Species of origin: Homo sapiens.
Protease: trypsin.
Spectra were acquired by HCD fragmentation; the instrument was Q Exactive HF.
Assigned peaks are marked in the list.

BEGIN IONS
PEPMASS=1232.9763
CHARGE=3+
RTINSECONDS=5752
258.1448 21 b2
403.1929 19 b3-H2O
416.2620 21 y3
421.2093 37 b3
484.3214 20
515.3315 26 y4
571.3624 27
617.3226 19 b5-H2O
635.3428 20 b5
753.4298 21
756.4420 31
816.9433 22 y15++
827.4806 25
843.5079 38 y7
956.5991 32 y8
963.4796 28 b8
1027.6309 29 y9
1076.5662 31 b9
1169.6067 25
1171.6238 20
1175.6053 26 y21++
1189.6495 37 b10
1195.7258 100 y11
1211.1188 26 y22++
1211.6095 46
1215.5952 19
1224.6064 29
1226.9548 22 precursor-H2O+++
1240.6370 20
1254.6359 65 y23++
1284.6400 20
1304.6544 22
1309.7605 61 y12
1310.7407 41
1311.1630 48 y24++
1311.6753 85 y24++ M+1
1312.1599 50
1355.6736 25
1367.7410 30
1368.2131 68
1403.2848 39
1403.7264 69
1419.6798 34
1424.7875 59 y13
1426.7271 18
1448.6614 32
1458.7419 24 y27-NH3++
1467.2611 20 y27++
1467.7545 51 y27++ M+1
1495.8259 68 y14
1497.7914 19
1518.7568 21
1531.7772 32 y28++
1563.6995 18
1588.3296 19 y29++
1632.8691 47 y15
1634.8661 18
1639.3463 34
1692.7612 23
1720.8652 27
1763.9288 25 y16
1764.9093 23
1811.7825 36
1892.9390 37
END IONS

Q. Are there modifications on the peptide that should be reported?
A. None to report.

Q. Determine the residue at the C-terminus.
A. Arginine [R].

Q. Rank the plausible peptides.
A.
#1 EKYTLEQALLSASQEIEMHADNPAAIQTVVLQR | confident

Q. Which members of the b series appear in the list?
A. b2, b3, b5, b8, b9 and b10.